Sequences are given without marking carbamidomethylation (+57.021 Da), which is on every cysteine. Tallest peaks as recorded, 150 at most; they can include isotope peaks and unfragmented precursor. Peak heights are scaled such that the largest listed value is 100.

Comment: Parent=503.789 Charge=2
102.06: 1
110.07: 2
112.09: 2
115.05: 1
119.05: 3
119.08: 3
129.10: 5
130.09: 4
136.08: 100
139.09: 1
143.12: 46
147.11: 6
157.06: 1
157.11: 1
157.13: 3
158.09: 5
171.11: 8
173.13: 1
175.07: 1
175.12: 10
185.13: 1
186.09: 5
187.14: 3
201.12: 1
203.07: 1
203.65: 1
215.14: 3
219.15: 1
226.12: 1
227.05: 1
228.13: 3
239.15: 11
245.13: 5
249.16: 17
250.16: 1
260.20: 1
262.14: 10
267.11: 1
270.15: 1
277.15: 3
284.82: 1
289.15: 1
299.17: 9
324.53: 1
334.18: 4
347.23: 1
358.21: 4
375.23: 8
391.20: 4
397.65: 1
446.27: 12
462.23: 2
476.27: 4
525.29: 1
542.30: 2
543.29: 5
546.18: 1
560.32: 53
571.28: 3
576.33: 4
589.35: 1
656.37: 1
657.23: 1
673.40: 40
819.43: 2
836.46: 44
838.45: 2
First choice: GIYLNALSR
How sure: 99%
Next best: none close
Modified residues: none
Calculated monoisotopic mass: 1005.5607 Da
Cleavages seen: 6 of 8
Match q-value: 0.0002
Protein match: V-type ATP synthase alpha chain (atpA, S6A0N7)
Position in protein: 109-117
Measured neutral mass: 1005.563 Da
Order taken from the database: G1-I2, L7-S8
Explained peaks: 112.09 is immonium R-NH3, 136.08 is immonium Y, 143.12 is a2, 157.11 is y1-H2O, 157.13 is int(AL-CO), 158.09 is y1-NH3, 171.11 is b2, 173.13 is int(LS-CO), 175.12 is y1, 185.13 is int(AL), 186.09 is int(NA), 201.12 is int(LS), 228.13 is int(LN), 245.13 is y2-NH3, 249.16 is int(IY-CO), 250.16 is int(IY-CO)+i, 277.15 is int(IY), 299.17 is int(LNA), 334.18 is b3, 358.21 is y3-NH3, 375.23 is y3, 391.20 is int(YLN), 446.27 is y4, 462.23 is int(YLNA), 542.30 is y5-H2O, 543.29 is b5-H2O, 560.32 is y5, 656.37 is y6-NH3, 673.40 is y6, 836.46 is y7

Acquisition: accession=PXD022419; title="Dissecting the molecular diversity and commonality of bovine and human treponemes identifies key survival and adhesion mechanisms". Sample conditions: organism: Treponema pedis; material: cell pellet. The sample was digested using trypsin. Mass spectrometer: Q Exactive.